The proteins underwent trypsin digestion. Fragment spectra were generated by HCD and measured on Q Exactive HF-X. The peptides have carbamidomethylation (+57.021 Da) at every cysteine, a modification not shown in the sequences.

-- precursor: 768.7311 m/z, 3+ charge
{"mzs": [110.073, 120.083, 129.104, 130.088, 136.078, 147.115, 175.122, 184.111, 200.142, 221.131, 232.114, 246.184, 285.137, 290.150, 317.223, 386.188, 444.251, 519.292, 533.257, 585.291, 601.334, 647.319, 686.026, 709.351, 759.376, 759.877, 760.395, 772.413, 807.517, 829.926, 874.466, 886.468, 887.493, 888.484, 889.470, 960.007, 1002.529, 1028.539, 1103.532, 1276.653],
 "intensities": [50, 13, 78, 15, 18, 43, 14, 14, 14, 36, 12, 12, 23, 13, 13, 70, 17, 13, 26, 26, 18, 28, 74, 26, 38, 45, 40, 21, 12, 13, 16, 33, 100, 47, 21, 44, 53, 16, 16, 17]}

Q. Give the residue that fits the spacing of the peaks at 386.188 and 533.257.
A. The match is phenylalanine (F): gap 147.069, residue mass 147.068.

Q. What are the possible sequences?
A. TFHFIDIGGDAKDPSALSDAVK 0.99

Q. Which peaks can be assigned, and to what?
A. 110.073 = immonium H, 120.083 = immonium F, 129.104 = y1-H2O, 130.088 = y1-NH3, 147.115 = y1, 200.142 = int(AK), 221.131 = a2, 246.184 = y2, 285.137 = int(FH), 317.223 = y3, 386.188 = b3, 444.251 = y9(2+), 533.257 = b4, 601.334 = y12(2+), 686.026 = y20(3+), 709.351 = b13(2+), 772.413 = y16(2+), 829.926 = y17(2+), 886.468 = y18(2+), 887.493 = y9, 960.007 = y19(2+), 1002.529 = y10, 1028.539 = y20(2+), 1103.532 = b10